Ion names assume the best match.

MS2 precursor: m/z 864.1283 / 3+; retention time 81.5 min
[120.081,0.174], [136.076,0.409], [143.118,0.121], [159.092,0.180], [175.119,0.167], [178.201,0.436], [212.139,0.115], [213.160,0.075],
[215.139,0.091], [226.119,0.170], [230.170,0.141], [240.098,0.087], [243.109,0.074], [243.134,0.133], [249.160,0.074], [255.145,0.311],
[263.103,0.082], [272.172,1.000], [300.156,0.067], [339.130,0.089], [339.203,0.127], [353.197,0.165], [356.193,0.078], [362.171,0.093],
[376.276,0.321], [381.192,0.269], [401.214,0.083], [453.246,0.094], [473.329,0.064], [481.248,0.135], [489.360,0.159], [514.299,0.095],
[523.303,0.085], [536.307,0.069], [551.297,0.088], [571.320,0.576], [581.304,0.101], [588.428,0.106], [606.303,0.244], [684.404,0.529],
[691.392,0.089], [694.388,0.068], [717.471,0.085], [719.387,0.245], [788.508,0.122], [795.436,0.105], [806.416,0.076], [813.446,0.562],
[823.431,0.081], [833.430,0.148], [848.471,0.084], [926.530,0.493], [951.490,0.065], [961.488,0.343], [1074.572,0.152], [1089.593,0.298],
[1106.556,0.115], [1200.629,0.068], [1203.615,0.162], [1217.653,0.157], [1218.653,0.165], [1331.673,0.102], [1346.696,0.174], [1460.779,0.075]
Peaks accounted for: y1+ 175.12; y2+ 272.17; y3+ 401.21; y4+ 514.30; y5+ 571.32; y6+ 684.40; y7+ 813.45; y8+ 926.53; y9+ 1089.59; y10+ 1217.65; y11+ 1346.70; b5+ 551.30; y2-NH3+ 255.15; y7-H2O+ 795.44; y10-NH3+ 1200.63; a2+ 143.12; a5+ 523.30; int LE-CO 215.14; int PQ 226.12; int NQ 243.11; int LE 243.13; int EIG 300.16; int PQL 339.20; int QLN 356.19; int PPW 381.19; int PQLN 453.25; int PQLNQ 581.30; int PPWPQ 606.30; int PQLNQL 694.39; int PPWPQL 719.39; immonium Y 136.08; immonium W 159.09; y10+ isotope 1218.65
Interpretation: GLPPWPQLNQLEQYLEIGLEPR (0.99)
PTMs: none
Formula: C120H184N30O34
Theoretical neutral mass: 2589.3591 Da
Cleavages seen: 12 of 21
From protein: Carboxylesterase 3A (Ces3a, Q63880)
Residues: 513-534
Precursor neutral mass: 2589.363 Da

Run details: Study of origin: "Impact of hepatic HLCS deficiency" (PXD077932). Taxon: Mus musculus. Experimental condition: run type: fraction series; material: liver; genotype: Hlcs floxed; time: 24 h fasted; tmt mix: eGFP-injected control and iCre-injected Hlcs liver knockout; fraction: 5. The proteins had been digested by trypsin. Which instrument and fragmentation? Orbitrap Fusion Lumos and HCD.